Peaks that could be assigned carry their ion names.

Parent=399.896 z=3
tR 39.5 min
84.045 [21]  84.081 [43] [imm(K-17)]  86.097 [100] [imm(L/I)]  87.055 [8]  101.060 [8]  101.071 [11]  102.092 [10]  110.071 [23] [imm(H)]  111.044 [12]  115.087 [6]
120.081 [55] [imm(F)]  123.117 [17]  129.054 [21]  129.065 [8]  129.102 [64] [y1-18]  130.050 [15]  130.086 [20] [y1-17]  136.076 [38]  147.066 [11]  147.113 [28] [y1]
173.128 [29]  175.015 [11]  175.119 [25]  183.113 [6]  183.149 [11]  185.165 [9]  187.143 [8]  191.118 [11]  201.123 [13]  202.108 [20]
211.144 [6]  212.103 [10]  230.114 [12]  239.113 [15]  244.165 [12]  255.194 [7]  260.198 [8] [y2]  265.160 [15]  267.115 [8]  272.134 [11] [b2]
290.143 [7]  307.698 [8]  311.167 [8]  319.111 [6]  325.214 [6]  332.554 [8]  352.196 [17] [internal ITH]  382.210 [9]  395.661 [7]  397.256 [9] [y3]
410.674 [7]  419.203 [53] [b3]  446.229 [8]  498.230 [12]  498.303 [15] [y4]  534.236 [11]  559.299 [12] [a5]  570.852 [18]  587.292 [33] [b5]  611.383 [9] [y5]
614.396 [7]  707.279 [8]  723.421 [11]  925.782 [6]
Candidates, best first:
  DRFPAITHLK	very high
Chemical formula: C55H88N16O14
Explained intensity: 47%
Bond coverage: 7 of 9
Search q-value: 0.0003
From protein: Mediator of RNA polymerase II transcription subunit 16 (Med16, Q6PGF3)
Location: 263-272
Neutral mass: 1196.666 Da
Residues whose order the peaks leave open: D1-R2, P4-A5

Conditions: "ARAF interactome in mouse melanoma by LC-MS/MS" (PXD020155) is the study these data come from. Source species: Mus musculus. Recorded for this sample: strain: NRAS-mutated mouse melanoma cells; material: cultured melanoma cells; medium: HAM F-12 with 10% fetal bovine serum; extract: anti-ARAF immunoprecipitation, on-bead tryptic digest. The proteins were cleaved with trypsin. Acquisition details: instrument Q Exactive HF-X, fragmentation HCD.